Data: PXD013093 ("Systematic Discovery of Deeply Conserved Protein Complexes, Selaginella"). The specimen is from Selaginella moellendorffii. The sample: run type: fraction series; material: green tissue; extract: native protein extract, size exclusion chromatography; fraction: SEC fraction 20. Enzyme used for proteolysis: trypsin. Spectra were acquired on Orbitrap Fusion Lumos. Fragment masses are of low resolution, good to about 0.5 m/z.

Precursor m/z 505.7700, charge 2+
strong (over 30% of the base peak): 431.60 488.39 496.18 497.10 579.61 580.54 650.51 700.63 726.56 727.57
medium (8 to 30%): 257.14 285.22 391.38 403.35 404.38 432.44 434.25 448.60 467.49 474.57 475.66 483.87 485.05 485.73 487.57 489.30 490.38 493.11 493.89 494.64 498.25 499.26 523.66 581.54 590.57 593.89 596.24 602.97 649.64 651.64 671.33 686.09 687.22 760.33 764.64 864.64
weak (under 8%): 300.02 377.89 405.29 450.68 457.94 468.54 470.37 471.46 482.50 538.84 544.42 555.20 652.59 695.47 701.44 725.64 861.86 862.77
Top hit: GGGIFGDFIK [95%]
Modifications: none
Error: +2.1 ppm
Share of listed intensity explained: 26%
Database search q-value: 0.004
Measured neutral mass: 1009.525 Da
Stretches of unproven order: G1-I4, G6-I9
Marked peaks:
m/z 285.22: b4
m/z 497.10: parent-H2O++
m/z 579.61: y5
m/z 726.56: y6
m/z 727.57: y6 isotope
m/z 864.64: b9